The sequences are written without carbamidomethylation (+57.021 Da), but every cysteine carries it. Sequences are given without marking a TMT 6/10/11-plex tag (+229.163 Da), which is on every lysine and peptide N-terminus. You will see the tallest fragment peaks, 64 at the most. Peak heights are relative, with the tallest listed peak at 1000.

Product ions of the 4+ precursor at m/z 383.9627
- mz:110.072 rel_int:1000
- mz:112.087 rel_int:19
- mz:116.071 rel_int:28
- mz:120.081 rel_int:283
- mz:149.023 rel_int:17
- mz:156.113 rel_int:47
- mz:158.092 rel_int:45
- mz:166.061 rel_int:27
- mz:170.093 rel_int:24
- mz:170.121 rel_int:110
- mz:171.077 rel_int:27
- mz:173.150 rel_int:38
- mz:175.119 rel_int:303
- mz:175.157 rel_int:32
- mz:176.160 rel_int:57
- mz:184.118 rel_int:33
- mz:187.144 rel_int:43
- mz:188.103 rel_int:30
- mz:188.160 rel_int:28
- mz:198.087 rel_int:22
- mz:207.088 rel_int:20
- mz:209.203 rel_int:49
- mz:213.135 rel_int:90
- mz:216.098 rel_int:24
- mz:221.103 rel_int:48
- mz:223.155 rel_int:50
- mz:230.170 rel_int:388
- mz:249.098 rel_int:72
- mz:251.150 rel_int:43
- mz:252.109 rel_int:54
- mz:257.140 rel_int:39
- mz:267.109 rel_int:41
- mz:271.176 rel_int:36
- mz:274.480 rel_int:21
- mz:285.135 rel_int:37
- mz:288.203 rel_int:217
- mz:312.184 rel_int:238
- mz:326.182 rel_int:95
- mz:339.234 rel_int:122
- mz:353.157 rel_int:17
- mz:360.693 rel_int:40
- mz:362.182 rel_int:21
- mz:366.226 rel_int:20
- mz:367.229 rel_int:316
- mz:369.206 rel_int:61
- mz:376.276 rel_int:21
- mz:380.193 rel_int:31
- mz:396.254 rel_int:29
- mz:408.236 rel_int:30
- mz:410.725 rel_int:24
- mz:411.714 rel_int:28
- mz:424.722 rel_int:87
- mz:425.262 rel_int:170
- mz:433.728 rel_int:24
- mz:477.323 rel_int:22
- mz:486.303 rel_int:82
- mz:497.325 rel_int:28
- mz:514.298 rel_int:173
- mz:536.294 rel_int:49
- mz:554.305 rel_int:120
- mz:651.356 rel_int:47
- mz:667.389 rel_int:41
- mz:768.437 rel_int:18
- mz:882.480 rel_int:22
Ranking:
1) HFHNTLEHLR (prob. 99%)
PTMs: only the fixed ones
Precursor error: +0.4 ppm
Backbone bonds with an ion: 9 of 9
Protein: Vacuolar protein sorting-associated protein 35 (VPS35, Q96QK1)
Protein's organism: Homo sapiens
Precursor neutral mass: 1531.822 Da
Residues the ladder does not order: none
Peaks accounted for:
H immonium: 110.072
whole tag: 230.170
b1: 367.229
y1: 175.119
F immonium: 120.081
y2: 288.203
b2: 514.298
y3: 425.262
a1: 339.234
y4: 554.305
b3^2: 326.182
y3^2: 213.135
b5-H2O^2: 424.722
a2: 486.303
EH-H2O internal: 249.098
HN internal: 252.109
HL-CO internal: 223.155
y4-H2O: 536.294
b3: 651.356
y1-NH3: 158.092
HL internal: 251.150
EH internal: 267.109
y5: 667.389
FH-CO internal: 257.140
FH internal: 285.135
y2-NH3: 271.176
b1^2: 184.118
LEH internal: 380.193
NT-CO internal: 188.103
y3-NH3: 408.236
b5^2: 433.728
NT internal: 216.098
y7: 882.480
NT-H2O internal: 198.087
LEH-H2O internal: 362.182
R-NH3 immonium: 112.087
y6: 768.437
HNT internal: 353.157

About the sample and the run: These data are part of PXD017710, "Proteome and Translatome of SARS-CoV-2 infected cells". Species sampled: Homo sapiens. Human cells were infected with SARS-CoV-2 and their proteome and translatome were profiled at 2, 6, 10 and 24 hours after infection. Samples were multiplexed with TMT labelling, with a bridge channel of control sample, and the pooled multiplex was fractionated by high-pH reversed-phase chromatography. Conditions of this sample: run type: fraction series; material: cells; fraction: 7. Cleavage enzyme: trypsin. How were the spectra acquired? On Q Exactive HF, using HCD.